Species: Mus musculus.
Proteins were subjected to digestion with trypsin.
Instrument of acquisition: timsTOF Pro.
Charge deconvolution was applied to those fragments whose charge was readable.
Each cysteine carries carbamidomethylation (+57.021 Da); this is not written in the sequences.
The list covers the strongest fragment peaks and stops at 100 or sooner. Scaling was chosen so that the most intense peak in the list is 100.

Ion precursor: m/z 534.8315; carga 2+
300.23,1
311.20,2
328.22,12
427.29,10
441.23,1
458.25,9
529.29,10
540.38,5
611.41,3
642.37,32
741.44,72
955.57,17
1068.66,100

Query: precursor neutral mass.
By the relation M = (m/z − 1.00728) × 2, M is 1067.648 Da.

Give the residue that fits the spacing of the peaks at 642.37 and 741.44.
With a residue mass of 99.07, valine (V) matches the gap of 99.07.

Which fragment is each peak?
458.25 = y3 +PWR, 529.29 = y4 +A, 642.37 = y5 +I, 741.44 = y6 +V, 955.57 = y7 +K[hydroxyisobutyryl], 328.22 = b2 +IK[hydroxyisobutyryl], 427.29 = b3 +V, 540.38 = b4 +I, 611.41 = b5 +A, 311.20 = b2-NH3, 300.23 = a2, 1068.66 = precursor

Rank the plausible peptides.
#1 IK[hydroxyisobutyryl]VIAPWR | high, 90%